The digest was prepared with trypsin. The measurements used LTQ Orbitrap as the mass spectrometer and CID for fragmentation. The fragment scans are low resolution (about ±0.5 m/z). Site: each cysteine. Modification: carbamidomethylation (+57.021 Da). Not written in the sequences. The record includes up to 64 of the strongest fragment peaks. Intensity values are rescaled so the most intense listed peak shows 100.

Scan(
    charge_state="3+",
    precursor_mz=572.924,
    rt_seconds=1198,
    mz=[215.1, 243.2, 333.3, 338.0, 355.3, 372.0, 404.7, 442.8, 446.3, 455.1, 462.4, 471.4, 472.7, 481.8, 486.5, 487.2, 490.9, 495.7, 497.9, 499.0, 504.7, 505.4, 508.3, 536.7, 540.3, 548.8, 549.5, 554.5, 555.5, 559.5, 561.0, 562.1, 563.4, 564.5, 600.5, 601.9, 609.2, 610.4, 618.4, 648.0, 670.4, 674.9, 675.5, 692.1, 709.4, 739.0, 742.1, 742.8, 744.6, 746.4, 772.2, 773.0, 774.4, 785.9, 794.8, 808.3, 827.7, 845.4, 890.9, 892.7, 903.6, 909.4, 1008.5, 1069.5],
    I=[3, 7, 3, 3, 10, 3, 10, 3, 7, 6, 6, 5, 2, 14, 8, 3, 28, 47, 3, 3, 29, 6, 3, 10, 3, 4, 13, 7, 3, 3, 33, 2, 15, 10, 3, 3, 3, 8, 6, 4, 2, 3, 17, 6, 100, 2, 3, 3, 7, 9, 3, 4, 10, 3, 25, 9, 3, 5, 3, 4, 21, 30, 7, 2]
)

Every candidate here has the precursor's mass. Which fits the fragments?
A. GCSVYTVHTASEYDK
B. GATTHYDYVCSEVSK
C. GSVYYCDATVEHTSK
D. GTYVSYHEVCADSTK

GATTHYDYVCSEVSK (B).

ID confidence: 99%
Marked peaks:
ion	m/z
y3	333.3
y6++	355.3
y7++	404.7
y4	462.4
y8++	486.5
b9-H2O++	495.7
b9++	504.7
y5	549.5
y6	709.4
y12++	744.6
b7	746.4
y13++	794.8
y7	808.3
b8	909.4
b9	1008.5
y9-NH3	1069.5